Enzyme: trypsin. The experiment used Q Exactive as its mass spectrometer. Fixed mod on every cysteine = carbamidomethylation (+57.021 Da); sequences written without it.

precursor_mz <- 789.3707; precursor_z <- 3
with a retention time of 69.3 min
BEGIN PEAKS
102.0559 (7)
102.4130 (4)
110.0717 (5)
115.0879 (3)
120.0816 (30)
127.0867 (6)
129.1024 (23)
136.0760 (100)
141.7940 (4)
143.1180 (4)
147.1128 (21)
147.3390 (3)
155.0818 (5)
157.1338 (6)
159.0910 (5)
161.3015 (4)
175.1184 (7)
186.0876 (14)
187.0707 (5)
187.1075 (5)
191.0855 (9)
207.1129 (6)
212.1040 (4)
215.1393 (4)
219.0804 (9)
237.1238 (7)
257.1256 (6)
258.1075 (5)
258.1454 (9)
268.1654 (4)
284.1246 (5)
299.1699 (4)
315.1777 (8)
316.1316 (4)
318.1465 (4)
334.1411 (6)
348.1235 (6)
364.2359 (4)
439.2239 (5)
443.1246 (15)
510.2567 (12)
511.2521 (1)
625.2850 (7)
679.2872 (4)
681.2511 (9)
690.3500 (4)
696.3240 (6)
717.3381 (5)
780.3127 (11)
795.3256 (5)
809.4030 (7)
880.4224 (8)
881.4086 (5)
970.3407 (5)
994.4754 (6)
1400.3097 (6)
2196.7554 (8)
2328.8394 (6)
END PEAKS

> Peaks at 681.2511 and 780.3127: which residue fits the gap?
The observed gap, 99.0616, agrees with the residue mass of valine (V), 99.0684.

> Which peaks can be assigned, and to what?
147.11: y1, 439.22: y3, 510.26: y4, 625.29: y5, 696.32: y6, 809.40: y7, 994.48: y9, 219.08: b2, 348.12: b3, 681.25: b6, 780.31: b7, 129.10: y1-H2O, 258.15: y2-H2O, 679.29: y6-NH3, 155.08: b2-CH4SO, 284.12: b3-CH4SO, 191.09: a2, 186.09: internal AN, 187.07: internal EG, 187.11: internal VS, 257.13: internal AAN, 258.11: internal ADA, 299.17: internal NAI, 316.13: internal EGF-H2O, 334.14: internal EGF, 102.06: imm(E), 120.08: imm(F), 136.08: imm(Y)

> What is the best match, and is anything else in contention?
M[Oxidation]AEEGFVVSTYAANAIADAYEK
Certainty: near certain, 99%

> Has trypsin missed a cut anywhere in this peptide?
No site was missed.

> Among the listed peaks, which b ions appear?
b2, b3, b6 and b7.